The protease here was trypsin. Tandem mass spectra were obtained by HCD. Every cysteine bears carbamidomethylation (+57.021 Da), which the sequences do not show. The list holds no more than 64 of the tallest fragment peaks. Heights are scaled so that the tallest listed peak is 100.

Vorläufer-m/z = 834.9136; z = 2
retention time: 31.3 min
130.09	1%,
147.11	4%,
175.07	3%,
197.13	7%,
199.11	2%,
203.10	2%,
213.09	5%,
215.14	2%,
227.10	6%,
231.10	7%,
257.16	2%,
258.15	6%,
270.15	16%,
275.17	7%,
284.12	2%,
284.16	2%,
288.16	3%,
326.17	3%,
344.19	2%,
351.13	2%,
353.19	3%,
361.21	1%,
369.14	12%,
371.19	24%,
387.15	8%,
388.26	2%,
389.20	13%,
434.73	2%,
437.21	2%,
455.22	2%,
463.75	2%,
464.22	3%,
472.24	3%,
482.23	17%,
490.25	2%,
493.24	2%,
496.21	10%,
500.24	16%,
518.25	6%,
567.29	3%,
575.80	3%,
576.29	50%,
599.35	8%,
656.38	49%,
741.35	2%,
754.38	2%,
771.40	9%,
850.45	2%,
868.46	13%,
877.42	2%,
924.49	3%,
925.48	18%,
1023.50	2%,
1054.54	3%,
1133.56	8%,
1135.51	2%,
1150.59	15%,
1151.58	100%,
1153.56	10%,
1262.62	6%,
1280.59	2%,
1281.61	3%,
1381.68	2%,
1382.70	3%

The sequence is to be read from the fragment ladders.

The precursor appears at m/z 834.9136 with charge 2+; its neutral mass is 1667.813 Da.

From the C-terminus, the y series, with water plus one proton (19.018) as its origin:
y1 147.11: +128.09 = K
y2 275.17: +128.06 = Q
y3 388.26: +113.09 = L/I
y5 599.35: +211.09 = a gap consistent with N + P
y6 656.38: +57.03 = G
y7 771.40: +115.02 = tentatively D
y8 868.46: +97.06 = P
y9 925.48: +57.02 = G
y11 1151.58: +226.10 = a gap consistent with E + P
y13 1381.68: +230.10 = a gap consistent with E + T, or M + V
The gap from the last y ion to the whole peptide (MH+) is 287.14, which corresponds to a gap consistent with M + R, or T + W

b series (read from the N-terminus; start 1.007, a proton):
b2 175.07: +174.06 = tentatively S + S
b3 288.16: +113.09 = L/I
b4 389.20: +101.04 = T
b5 518.25: +129.05 = E

These steps get as far as <gap 174.06>LTE<gap 226.10>GP<gap 115.02>G<gap 211.09>LQK, leaving the gaps open. L stands for leucine or isoleucine, which have the same mass.

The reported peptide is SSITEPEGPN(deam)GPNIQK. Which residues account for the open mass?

174.06: SS, 174.064 by calculation
226.10: PE, 226.095 by calculation
115.02: N(deam), 115.027 by calculation
211.09: PN, 211.096 by calculation
Calculated mass 1667.800 Da; observed 1667.813 Da.

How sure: 99%
Interpreted peaks: 130.09 (y(1)-NH3) | 147.11 (y(1)) | 175.07 (b(2)) | 197.13 (internal IT-H2O) | 199.11 (internal EP-CO) | 203.10 (internal TE-CO) | 213.09 (internal PN(deam)) | 215.14 (internal IT) | 227.10 (internal EP) | 231.10 (internal TE) | 257.16 (y(2)-H2O) | 258.15 (y(2)-NH3) | 270.15 (b(3)-H2O) | 275.17 (y(2)) | 284.12 (internal PEG) | 288.16 (b(3)) | 326.17 (internal ITE-H2O) | 344.19 (internal ITE) | 361.21 (a(4)) | 371.19 (b(4)-H2O) | 388.26 (y(3)) | 389.20 (b(4)) | 434.73 (y(8)++) | 490.25 (a(5)) | 496.21 (internal PEGPN(deam)) | 500.24 (b(5)-H2O) | 518.25 (b(5)) | 567.29 (y(11)-H2O++) | 576.29 (y(11)++) | 599.35 (y(5)) | 656.38 (y(6)) | 754.38 (y(7)-NH3) | 771.40 (y(7)) | 868.46 (y(8)) | 925.48 (y(9)) | 1133.56 (y(11)-H2O) | 1151.58 (y(11)) | 1381.68 (y(13))